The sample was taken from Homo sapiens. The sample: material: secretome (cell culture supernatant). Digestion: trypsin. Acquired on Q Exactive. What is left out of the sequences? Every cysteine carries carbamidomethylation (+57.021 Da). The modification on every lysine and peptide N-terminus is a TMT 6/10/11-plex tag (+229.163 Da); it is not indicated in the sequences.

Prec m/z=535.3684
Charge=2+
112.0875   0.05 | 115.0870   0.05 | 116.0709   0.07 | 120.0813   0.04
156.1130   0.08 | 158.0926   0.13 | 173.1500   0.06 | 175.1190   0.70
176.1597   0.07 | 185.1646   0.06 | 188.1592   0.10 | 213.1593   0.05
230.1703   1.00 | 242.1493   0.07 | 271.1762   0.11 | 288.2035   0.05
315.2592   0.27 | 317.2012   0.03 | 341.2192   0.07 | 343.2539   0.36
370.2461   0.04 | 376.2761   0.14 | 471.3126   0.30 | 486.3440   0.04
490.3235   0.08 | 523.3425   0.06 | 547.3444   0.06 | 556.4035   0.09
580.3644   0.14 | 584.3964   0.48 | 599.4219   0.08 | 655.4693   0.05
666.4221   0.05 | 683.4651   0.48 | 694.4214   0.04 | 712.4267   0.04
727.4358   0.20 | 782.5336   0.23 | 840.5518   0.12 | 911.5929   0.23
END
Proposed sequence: LQLVVLR, probability 95%
Modified residues: only the fixed ones
Monoisotopic mass: 1068.7222 Da
Backbone bonds with an ion: 6 of 6
Source protein: Tight junction protein 2 (TJP2, Q9UDY2)
Precursor neutral mass: 1068.722 Da
Order not shown by the fragments: none
Peak assignments: tag ion 230.1703, y1 175.1190, b3 584.3964, b4 683.4651, b1 343.2539, b2 471.3126, a1 315.2592, b5 782.5336, y1-17 158.0926, y2-17 271.1762, a3 556.4035, y5 599.4219, QLV internal 341.2192, QL internal 242.1493, LV-28 internal 185.1646, R-17 immonium 112.0875, y2 288.2035, LV internal 213.1593, a4 655.4693, y4 486.3440, y3-17 370.2461